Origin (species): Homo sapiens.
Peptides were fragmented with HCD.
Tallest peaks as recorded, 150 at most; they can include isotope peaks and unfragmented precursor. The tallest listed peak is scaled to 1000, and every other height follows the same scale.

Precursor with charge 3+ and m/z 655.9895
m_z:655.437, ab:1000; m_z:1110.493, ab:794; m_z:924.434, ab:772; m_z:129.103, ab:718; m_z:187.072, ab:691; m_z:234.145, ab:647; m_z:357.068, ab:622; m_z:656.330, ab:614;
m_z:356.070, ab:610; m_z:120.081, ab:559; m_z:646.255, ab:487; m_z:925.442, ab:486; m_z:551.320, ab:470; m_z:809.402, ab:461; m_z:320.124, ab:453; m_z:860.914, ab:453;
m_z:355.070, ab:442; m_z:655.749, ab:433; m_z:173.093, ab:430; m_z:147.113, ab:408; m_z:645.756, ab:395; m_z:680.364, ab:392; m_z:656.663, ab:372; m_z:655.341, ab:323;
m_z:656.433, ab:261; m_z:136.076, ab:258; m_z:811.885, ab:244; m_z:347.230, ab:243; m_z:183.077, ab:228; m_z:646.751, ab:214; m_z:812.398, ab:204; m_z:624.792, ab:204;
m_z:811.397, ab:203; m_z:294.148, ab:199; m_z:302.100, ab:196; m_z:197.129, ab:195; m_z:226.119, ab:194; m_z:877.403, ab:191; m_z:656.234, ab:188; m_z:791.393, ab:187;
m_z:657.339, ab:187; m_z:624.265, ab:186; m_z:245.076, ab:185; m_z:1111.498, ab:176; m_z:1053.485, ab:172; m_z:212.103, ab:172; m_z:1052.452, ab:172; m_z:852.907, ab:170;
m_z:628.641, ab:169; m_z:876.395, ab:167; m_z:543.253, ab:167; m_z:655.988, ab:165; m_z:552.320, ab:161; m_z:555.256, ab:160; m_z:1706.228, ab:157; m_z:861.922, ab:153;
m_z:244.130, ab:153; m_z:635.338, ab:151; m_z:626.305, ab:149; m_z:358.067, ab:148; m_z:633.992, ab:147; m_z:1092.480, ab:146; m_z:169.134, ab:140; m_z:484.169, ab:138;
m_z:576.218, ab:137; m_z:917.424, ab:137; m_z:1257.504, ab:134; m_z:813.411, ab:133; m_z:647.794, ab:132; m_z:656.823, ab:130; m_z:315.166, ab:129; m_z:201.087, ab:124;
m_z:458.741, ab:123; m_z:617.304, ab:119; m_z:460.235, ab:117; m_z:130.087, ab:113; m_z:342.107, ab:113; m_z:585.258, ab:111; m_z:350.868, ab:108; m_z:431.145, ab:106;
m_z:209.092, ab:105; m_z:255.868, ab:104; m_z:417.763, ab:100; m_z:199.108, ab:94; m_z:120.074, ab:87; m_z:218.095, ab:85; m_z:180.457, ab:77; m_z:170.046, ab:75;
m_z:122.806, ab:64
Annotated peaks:
1110.493  y10
924.434  y8
129.103  y1-18
234.145  y2
120.081  imm F
925.442  y8 iso1
551.320  y5
809.402  y7
147.113  y1
680.364  y6
811.885  y14^2
347.230  y3
302.100  int. GED
791.393  y7-18
1111.498  y10 iso1
1053.485  y9
552.320  y5 iso1
1092.480  y10-18
130.087  y1-17
431.145  int. GEDE
Sequences that fit: {"GSKARREAGEDEEGFLSK": "90%"}
Formula: C81H132N26O31
Monoisotopic mass: 1964.9552 Da
Bond coverage: 10 of 17
Protein's organism: Homo sapiens
Neutral mass: 1964.947 Da
Residues whose order the peaks leave open: G1-A4, R5-A8, G14-F15